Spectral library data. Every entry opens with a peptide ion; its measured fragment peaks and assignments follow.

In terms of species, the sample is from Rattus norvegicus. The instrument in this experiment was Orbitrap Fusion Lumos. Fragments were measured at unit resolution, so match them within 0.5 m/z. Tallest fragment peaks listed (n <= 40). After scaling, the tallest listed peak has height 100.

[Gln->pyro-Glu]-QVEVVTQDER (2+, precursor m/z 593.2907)
[130.09,2.9]
[171.12,6.5]
[175.08,19.2] y1
[183.13,46.4] a2
[184.06,5.3]
[201.10,10.8]
[211.12,29.4] b2
[212.13,4.2]
[229.16,5.8]
[230.10,4.4]
[244.08,2.7]
[286.09,4.8] y2-H2O
[287.15,2.8]
[304.15,64.4] y2
[305.14,5.8]
[312.15,8.0] a3
[340.13,56.5] b3
[341.19,7.9]
[345.05,3.0]
[393.18,4.8]
[402.16,3.4] y3-NH3
[411.21,16.8] a4
[419.14,9.9] y3
[439.17,16.9] b4
[440.15,3.0] b4 13C
[530.20,4.1] y4-NH3
[547.23,13.7] y4
[604.28,3.8]
[613.16,2.3]
[631.22,4.0] y5-NH3
[648.25,100.0] y5
[649.24,19.3] y5 13C
[703.35,3.4]
[729.29,4.5] y6-H2O
[730.34,3.5]
[747.34,80.3] y6
[748.29,26.5] y6 13C
[846.41,14.6] y7
[847.37,5.7] y7 13C
[975.52,3.1] y8
ID confidence: 99%

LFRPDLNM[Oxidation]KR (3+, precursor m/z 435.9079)
[120.20,7.4] Imm-F
[129.08,9.8]
[130.08,6.3]
[158.04,11.2] y1-NH3
[159.05,6.1]
[175.13,100.0] y1
[176.12,9.5]
[233.16,36.3] a2
[234.18,6.8]
[261.10,15.1] b2
[262.04,6.6]
[287.13,25.1]
[297.12,7.8]
[303.19,8.2] y2
[304.14,17.4]
[305.14,29.1]
[306.09,6.6]
[343.83,10.5]
[369.23,7.1]
[386.20,16.2]
[400.20,16.7] b3-NH3
[401.15,10.5]
[417.26,7.5] b3
[418.22,13.7]
[482.57,7.8]
[483.25,17.4]
[491.52,13.5]
[500.21,17.0]
[516.27,18.5]
[517.25,6.5]
[556.47,31.2]
[557.25,12.6]
[564.68,32.7]
[565.36,45.8]
[597.27,15.5] y9++
[629.32,39.1] b5
[630.32,9.6] b5 13C
[808.45,7.2]
[825.40,16.1]
[826.43,6.0]
ID confidence: 99%

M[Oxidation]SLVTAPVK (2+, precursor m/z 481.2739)
[129.11,53.6] y1-H2O
[130.06,36.3]
[136.08,41.8]
[143.06,17.7]
[146.97,52.0] y1
[155.00,21.9]
[157.10,41.5]
[169.13,30.4]
[171.01,18.7]
[173.08,16.2]
[175.11,31.5]
[183.12,19.6]
[185.09,27.9]
[197.09,16.9]
[201.12,15.1]
[207.10,24.1] a2
[235.08,26.6] b2
[254.09,21.7]
[258.20,18.5] y5++
[276.16,16.6]
[282.20,14.3]
[284.19,22.5]
[325.29,14.3]
[343.18,100.0] y3
[344.17,27.7]
[348.13,30.7] b3
[359.14,15.6]
[369.30,15.3]
[414.18,34.0] y4
[453.19,19.2]
[457.27,14.4]
[515.25,43.9] y5
[516.28,15.8] y5 13C
[559.24,18.9]
[590.26,15.3]
[614.35,46.2] y6
[615.24,23.2] y6 13C
[727.41,13.8] y7
[737.21,13.7]
[824.51,15.3]
ID confidence: 99%

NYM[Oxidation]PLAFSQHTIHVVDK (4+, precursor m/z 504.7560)
[120.21,17.9] Imm-F
[129.05,34.2] y1-H2O
[130.11,20.1]
[136.07,44.8] Imm-Y
[147.05,34.5] y1
[169.11,21.9]
[175.10,18.0]
[183.11,42.6]
[201.11,16.7]
[211.12,22.3]
[230.13,20.4]
[233.16,87.9]
[234.11,17.6]
[244.17,18.9] y2-H2O
[250.10,29.7] a2
[261.13,21.8] b2-NH3
[262.15,33.2] y2
[282.20,18.3]
[333.21,49.0]
[361.14,29.5] y3
[404.32,18.5]
[416.19,19.3]
[425.09,19.1] b3
[448.43,27.7]
[451.31,16.5]
[460.23,18.8] y4
[475.10,30.4] y8++
[582.25,16.2] y10++
[597.31,18.0] y5
[656.14,16.0] y11++
[691.32,24.7] y12++
[692.21,22.0]
[700.34,38.1]
[748.28,100.0] y13++
[749.33,44.9]
[750.31,17.0]
[799.32,17.6]
[895.36,51.3]
[896.39,35.8]
[897.37,17.7]
ID confidence: 99%

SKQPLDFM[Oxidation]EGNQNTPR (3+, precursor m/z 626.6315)
[129.07,100.0]
[130.06,32.5]
[147.01,46.1]
[157.05,25.1] y1-H2O
[175.10,28.0] y1
[183.10,33.3]
[184.97,23.0]
[187.03,22.7] y3++
[195.09,20.8]
[214.03,25.7]
[216.18,74.7] b2
[255.11,30.8] y2-NH3
[258.01,18.4]
[262.00,30.9]
[272.14,63.5] y2
[326.14,63.5] b3-H2O
[327.20,25.5]
[344.10,59.8] b3
[373.20,30.7] y3
[394.46,27.1]
[436.13,19.3]
[437.21,29.6]
[473.34,22.9] b8-H2O++
[487.24,55.1] y4
[488.55,21.4]
[494.94,21.5]
[523.07,18.6]
[554.17,21.7] b5
[557.24,21.9]
[598.17,26.3]
[615.23,47.9] y5
[616.10,20.7] y5 13C
[729.28,37.1] y6
[769.07,27.9]
[786.27,75.8] y7
[787.35,31.7] y7 13C
[816.32,21.3] b7
[898.25,35.2]
[915.33,83.3] y8
[916.38,26.5] y8 13C
ID confidence: 99%

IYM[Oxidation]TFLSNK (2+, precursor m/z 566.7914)
[129.08,68.8] y1-H2O
[130.07,25.1]
[136.05,100.0] Imm-Y
[147.05,26.1] y1
[173.04,19.7]
[175.12,19.8]
[183.09,17.0]
[201.12,16.2]
[221.04,15.3]
[226.27,23.7]
[227.11,15.1]
[230.01,22.4]
[231.00,16.0]
[244.12,21.9] y2-NH3
[249.12,70.4] a2
[250.13,17.4]
[261.15,23.2] y2
[321.20,16.4]
[322.09,15.7]
[332.08,14.2]
[339.37,18.7]
[340.22,14.2]
[348.15,47.4] y3
[374.23,14.6]
[417.20,14.3]
[439.50,14.0]
[450.40,17.5]
[461.30,23.8] y4
[462.04,19.8]
[491.81,22.6]
[502.10,21.2]
[503.17,16.9]
[504.26,18.6]
[510.26,22.6] y8++
[522.36,15.2]
[550.12,15.8]
[608.29,21.5] y5
[632.96,14.3]
[709.33,17.1] y6
[792.29,16.8]
ID confidence: 99%